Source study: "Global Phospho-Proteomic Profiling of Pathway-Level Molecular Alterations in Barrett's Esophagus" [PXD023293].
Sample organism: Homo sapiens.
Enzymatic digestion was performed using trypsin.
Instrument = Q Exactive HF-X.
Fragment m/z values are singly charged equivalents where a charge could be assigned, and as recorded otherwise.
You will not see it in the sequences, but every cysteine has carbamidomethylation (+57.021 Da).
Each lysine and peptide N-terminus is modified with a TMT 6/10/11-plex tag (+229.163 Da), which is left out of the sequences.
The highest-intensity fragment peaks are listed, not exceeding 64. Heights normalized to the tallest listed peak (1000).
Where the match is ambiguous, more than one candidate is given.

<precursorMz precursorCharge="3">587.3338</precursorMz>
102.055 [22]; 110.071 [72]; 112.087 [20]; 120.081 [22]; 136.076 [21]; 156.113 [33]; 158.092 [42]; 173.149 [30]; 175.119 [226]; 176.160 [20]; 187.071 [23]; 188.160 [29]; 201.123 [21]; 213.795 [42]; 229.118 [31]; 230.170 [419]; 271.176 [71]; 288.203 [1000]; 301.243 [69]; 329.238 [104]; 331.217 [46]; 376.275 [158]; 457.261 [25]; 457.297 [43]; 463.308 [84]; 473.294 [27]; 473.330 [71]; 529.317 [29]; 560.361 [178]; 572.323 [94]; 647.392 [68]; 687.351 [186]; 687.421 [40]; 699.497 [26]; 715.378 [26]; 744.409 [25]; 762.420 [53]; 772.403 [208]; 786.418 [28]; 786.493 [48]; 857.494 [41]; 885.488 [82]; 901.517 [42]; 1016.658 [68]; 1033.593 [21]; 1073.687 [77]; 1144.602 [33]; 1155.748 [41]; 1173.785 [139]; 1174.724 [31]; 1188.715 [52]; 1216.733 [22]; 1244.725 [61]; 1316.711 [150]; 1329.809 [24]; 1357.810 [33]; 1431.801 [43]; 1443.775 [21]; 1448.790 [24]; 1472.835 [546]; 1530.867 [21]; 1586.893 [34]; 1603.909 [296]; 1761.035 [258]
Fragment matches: 102.055 is imm E, 230.170 is tag ion, 331.217 is b1, 376.275 is y1, 463.308 is y2, 529.317 is b3, 560.361 is y3, 647.392 is y4, 715.378 is b5, 744.409 is y5-H2O, 762.420 is y5, 772.403 is b6, 857.494 is y6-H2O, 885.488 is b7
Putative peptide: TPTGEGLLDSPSK
Probability: 99%
Next best: none in contention
Mods: only the fixed ones
Elemental formula: C71[13C]8H132N16[15N]2O26
Monoisotopic mass: 1758.9769 Da
Precursor mass error: +1.5 ppm
Explained intensity: 24%
Cleavages seen: 10 of 12
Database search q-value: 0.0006
Protein: Supervillin (SVIL, O95425)
Position in protein: 1111-1123
Taxon: Homo sapiens
Measured neutral mass: 1758.980 Da